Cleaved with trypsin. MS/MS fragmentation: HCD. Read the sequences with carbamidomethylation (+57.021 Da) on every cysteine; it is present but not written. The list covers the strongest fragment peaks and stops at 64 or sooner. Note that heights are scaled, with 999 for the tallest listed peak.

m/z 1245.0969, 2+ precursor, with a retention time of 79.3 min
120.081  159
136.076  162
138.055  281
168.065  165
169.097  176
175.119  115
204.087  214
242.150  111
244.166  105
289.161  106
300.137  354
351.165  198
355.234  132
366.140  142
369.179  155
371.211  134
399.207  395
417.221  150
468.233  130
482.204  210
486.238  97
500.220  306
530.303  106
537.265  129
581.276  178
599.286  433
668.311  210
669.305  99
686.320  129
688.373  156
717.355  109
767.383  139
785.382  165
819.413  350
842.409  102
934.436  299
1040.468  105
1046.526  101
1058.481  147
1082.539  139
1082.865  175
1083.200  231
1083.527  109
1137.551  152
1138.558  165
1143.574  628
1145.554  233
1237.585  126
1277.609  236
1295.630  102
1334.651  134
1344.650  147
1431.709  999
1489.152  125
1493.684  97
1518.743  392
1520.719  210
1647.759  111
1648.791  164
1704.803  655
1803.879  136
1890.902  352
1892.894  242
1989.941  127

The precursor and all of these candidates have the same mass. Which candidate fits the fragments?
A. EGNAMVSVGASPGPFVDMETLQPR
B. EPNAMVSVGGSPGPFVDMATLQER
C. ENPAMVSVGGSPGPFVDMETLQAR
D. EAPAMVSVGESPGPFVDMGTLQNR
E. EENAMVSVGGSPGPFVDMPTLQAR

Answer D: EAPAMVSVGESPGPFVDMGTLQNR. Counting the matched b and y ions gives 1 for A, 1 for B, 1 for C, 23 for D and 1 for E.

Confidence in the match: 0.99
What each peak is: y1 +R at 175.119 | y2 +N at 289.161 | y3 +Q at 417.221 | y4 +L at 530.303 | y6 +GT at 688.373 | y7 +M at 819.413 | y8 +D at 934.436 | y11 +PFV at 1277.609 | y12 +G at 1334.651 | y13 +P at 1431.709 | y14 +S at 1518.743 | y15 +E at 1647.759 | y16 +G at 1704.803 | y17 +V at 1803.879 | y18 +S at 1890.902 | y19 +V at 1989.941 | b4 at 369.179 | b5 +M at 500.220 | b6 +V at 599.286 | b7 +S at 686.320 | b8 +V at 785.382 | b9 +G at 842.409 | b11 +ES at 1058.481 | y3-H2O at 399.207 | b4-H2O at 351.165 | b5-H2O at 482.204 | b6-H2O at 581.276 | b7-H2O at 668.311 | b8-H2O at 767.383 | b11-H2O at 1040.468 | int AP at 169.097 | int LQ at 242.150 | int PAM at 300.137 | int PAMVS at 486.238 | Imm-F at 120.081